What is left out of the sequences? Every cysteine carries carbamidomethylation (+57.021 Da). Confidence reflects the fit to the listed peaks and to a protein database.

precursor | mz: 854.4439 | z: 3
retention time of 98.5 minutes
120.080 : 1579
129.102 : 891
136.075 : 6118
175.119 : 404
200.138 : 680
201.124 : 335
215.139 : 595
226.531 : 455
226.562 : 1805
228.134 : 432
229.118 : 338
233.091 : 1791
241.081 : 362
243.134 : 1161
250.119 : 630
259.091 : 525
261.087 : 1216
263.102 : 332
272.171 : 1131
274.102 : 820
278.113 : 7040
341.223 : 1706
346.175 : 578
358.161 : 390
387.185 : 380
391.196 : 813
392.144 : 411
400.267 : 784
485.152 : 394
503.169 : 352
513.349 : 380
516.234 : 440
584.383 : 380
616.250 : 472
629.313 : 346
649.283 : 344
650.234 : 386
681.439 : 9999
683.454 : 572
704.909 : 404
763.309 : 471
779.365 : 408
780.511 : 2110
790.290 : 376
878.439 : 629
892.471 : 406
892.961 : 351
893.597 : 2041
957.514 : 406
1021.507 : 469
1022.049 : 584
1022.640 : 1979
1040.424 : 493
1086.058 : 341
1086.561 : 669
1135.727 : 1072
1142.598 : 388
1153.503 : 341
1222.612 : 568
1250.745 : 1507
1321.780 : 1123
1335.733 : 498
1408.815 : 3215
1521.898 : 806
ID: YNIEEEDFISADLELVPALKPR (confidence 0.99)
Precursor mass error: +1.5 ppm | From protein: M18 family aminopeptidase (Ferpe_0782, H9UBK6) | Position in protein: 209-230 | Protein's organism: Fervidobacterium pennivorans | Neutral mass: 2560.310 Da
Peak identities: 175.119 y1 | 272.171 y2 | 400.267 y3 | 513.349 y4 | 584.383 y5 | 681.439 y6 | 341.223 y6^2+ | 780.511 y7 | 893.597 y8 | 1022.640 y9 | 1135.727 y10 | 1250.745 y11 | 1321.780 y12 | 1408.815 y13 | 704.909 y13^2+ | 1521.898 y14 | 1086.058 y19^2+ | 1142.598 y20^2+ | 278.113 b2 | 391.196 b3 | 649.283 b5 | 1040.424 b8 | 1153.503 b9 | 261.087 b2-NH3 | 250.119 a2 | 200.138 internal NI-CO | 201.124 internal IS | 215.139 internal IE-CO | 228.134 internal NI | 229.118 internal DL | 241.081 internal EE-H2O | 243.134 internal IE | 259.091 internal EE | 263.102 internal DF | 274.102 internal SAD | 358.161 internal DLE | 387.185 internal ISAD | 392.144 internal EDF | 120.080 Imm-F | 136.075 Imm-Y | 1086.561 y19^2+ 13C

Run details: Species sampled: Fervidobacterium pennivorans DSM 9078. Conditions of this sample: strain: DSM 9078; genome: CP003260. The proteins were cleaved with trypsin. Data acquired on Orbitrap Exploris 480.